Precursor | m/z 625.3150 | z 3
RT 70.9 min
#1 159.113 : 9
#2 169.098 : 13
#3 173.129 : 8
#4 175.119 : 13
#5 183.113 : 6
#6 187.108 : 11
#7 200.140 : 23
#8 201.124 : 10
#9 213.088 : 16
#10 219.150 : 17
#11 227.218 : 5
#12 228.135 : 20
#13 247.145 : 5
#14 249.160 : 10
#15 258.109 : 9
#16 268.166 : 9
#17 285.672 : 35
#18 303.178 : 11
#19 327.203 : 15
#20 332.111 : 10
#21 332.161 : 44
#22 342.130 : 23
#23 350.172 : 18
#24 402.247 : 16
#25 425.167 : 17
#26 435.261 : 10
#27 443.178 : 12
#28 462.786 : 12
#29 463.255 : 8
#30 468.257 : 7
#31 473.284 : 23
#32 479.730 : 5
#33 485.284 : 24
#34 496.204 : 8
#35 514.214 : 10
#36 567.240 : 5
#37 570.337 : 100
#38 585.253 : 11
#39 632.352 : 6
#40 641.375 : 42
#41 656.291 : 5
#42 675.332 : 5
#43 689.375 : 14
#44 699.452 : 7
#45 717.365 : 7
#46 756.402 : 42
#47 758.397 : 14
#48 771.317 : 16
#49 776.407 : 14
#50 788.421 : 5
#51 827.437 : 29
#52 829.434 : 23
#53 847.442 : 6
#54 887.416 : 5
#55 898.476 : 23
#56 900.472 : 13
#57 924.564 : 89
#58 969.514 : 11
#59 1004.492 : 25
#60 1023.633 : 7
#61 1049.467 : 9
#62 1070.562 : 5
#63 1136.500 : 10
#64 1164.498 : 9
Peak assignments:
- 303.178: y3
- 402.247: y4
- 473.284: y5
- 570.337: y6
- 285.672: y6^2+
- 641.375: y7
- 756.402: y8
- 827.437: y9
- 898.476: y10
- 969.514: y11
- 1070.562: y12
- 187.108: b2
- 350.172: b3
- 463.255: b4
- 675.332: b6
- 169.098: b2-H2O
- 332.161: b3-H2O
- 887.416: b8-H2O
- 159.113: a2
- 435.261: a4
- 213.088: internal PD
- 228.135: internal AVG
- 258.109: internal AAD
- 268.166: internal PAV
- 342.130: internal PDE
- 443.178: internal PDET
- 514.214: internal PDETA
- 585.253: internal PDETAA
What it could be:
1) VSYIPDETAAADAPAVGGR[+14.0157] [55%]
2) something else [45%]
Observed mass: 1872.923 Da

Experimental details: The biological material was derived from Danio rerio. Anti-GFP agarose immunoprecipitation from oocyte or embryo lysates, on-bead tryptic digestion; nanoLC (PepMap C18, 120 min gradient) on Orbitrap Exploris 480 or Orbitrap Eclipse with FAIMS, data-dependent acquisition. Digestion protease: trypsin. Ions fragmented via HCD.